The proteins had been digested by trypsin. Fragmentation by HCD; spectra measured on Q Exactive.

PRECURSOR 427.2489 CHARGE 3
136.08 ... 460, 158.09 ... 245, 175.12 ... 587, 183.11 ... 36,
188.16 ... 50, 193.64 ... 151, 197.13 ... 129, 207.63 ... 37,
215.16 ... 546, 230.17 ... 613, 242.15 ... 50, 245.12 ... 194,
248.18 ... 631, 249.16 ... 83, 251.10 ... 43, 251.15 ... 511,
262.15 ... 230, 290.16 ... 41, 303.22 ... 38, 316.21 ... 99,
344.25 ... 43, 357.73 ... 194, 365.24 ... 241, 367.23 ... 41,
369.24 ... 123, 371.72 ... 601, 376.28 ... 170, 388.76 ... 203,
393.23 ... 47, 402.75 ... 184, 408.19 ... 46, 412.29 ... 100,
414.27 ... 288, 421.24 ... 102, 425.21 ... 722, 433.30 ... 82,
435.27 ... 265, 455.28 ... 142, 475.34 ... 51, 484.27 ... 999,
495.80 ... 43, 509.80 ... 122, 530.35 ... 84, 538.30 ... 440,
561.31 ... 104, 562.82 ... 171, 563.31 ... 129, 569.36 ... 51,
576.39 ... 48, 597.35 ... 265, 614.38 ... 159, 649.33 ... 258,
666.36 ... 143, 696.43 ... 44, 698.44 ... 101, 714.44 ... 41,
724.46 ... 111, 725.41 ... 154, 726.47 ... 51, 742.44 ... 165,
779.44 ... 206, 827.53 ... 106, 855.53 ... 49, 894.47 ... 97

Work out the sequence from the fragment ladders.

Given a precursor m/z of 427.2489 and a charge of 3+, the neutral mass equals 1278.725 Da.

y ladder from the C-terminus, baseline water + proton = 19.018:
y1 175.12: +156.10 = R
y2 262.15: +87.03 = S
y3 425.21: +163.06 = Y
y4 538.30: +113.09 = L/I
y5 666.36: +128.06 = Q
y6 779.44: +113.08 = L/I
y7 894.47: +115.03 = D
Last y ion to MH+: 385.26 = R with the terminal +229.16

b series | from N-terminus | start H+ (1.007):
b? 614.38: +613.37 = an open gap
b? 742.44: +128.06 = Q
b? 855.53: +113.09 = L/I
MH+ - H2O - last b ion: 406.19 = an open gap

(tmt)-RDLQIYSR is the matched peptide, and its calculated mass is 1278.725 Da. The masses do not tell L from I, so that choice is not read from the ladders.

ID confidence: 0.99
Labelled peaks:
484.27: b2-17
425.21: y3
230.17: intact tag
371.72: b4^2
175.12: y1
251.15: b2^2
136.08: imm. Y
538.30: y4
597.35: b3-17
649.33: y5-17
158.09: y1-17
262.15: y2
779.44: y6
245.12: y2-17
742.44: b4
614.38: b3
725.41: b4-17
193.64: b1^2
666.36: y5
509.80: b6^2
827.53: a5
421.24: parent-18^3
894.47: y7
242.15: b2-18^2
855.53: b5
408.19: y3-17
251.10: internal YS
714.44: a4